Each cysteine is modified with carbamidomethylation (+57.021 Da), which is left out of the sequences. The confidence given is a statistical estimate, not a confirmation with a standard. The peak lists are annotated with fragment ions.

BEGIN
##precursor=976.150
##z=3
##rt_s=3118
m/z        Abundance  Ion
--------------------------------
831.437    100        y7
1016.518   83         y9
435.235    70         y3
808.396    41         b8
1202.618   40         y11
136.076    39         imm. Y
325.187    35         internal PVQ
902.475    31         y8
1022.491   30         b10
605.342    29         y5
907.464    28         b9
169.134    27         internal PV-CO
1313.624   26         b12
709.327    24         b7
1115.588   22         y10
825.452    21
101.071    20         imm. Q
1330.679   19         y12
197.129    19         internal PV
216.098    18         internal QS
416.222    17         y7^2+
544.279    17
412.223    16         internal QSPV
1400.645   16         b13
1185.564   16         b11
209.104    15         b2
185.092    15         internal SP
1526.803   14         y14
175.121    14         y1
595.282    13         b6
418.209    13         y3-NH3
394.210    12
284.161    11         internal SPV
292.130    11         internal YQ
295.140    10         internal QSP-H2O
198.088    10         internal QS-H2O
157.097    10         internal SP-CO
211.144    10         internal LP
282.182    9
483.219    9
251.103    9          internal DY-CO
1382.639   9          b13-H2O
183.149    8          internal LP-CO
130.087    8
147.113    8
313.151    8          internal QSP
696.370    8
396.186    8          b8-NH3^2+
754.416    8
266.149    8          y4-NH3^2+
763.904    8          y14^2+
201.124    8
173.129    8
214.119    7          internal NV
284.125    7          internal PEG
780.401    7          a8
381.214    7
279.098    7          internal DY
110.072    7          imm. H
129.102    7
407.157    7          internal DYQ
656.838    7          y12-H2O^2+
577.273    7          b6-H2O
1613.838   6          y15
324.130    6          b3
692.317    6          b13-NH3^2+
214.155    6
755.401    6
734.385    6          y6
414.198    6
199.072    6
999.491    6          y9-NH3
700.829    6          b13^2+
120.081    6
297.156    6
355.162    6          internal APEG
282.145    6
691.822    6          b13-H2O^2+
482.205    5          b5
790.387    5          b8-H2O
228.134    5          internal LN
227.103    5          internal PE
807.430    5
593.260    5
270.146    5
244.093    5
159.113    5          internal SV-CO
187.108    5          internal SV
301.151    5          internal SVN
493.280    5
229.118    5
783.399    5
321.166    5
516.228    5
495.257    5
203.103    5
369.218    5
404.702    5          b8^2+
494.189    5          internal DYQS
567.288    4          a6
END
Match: AHDGTLNVVDYQSPVQSVNAPEGLPYR (99%)
PTMs: none; Formula: C128H196N36O43; Matched intensity: 83%; Bonds covered: 21 of 26; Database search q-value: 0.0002; Species: Saccharomyces cerevisiae; Observed mass: 2925.428 Da; Order not shown by the fragments: A1-H2, G4-T5, P14-V15, G23-L24, P25-Y26

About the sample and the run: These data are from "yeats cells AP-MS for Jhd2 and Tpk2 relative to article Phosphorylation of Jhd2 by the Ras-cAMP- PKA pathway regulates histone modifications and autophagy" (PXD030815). Taxonomy: Saccharomyces cerevisiae. Sample details: material: affinity-purified protein complexes from cell lysate; medium: YPD rich medium; time: grown to OD600 1.0; extract: anti-FLAG or IgG bead affinity purification, on-bead trypsin digest. Protein cleavage by trypsin. Fragmentation: HCD; instrument: Q Exactive HF.